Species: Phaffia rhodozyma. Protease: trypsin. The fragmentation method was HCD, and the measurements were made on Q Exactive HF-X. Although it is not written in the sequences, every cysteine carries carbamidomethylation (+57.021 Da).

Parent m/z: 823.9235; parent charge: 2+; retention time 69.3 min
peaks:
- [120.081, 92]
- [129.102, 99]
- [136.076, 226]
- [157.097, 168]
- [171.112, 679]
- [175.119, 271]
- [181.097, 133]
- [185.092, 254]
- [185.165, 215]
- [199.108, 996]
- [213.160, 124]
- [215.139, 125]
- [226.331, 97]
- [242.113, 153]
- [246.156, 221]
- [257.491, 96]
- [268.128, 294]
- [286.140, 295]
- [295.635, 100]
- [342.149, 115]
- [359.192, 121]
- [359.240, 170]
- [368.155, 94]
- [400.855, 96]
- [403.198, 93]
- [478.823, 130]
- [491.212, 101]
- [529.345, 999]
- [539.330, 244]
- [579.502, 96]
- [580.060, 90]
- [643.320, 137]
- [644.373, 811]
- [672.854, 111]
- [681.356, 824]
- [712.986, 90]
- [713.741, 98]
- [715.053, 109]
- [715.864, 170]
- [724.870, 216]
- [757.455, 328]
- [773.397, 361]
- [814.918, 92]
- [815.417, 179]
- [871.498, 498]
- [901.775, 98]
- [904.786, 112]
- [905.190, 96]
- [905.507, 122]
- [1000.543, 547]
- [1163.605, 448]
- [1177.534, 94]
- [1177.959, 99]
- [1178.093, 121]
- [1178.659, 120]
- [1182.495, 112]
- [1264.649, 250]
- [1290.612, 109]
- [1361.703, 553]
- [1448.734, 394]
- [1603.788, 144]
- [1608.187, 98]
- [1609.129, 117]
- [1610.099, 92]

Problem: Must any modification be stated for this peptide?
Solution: Yes, list deamidation on N10.

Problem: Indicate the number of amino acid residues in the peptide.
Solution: Residues: 15.

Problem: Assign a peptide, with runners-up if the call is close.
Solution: TPSPTYENLN(+0.98)GIIAR (confidence 0.99)

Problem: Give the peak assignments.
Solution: 175.119 (y1), 246.156 (y2), 359.240 (y3), 529.345 (y5), 644.373 (y6), 757.455 (y7), 871.498 (y8), 1000.543 (y9), 1163.605 (y10), 1264.649 (y11), 1361.703 (y12), 681.356 (y12 2+), 1448.734 (y13), 724.870 (y13 2+), 773.397 (y14 2+), 199.108 (b2), 286.140 (b3), 715.864 (y13-H2O 2+), 181.097 (b2-H2O), 268.128 (b3-H2O), 171.112 (a2), 814.918 (precursor-H2O 2+), 157.097 (internal PS-CO), 185.092 (internal PS), 491.212 (internal PTYE), 136.076 (imm Y), 815.417 (precursor-H2O 2+ isotope)

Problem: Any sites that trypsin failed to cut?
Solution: No missed cleavages.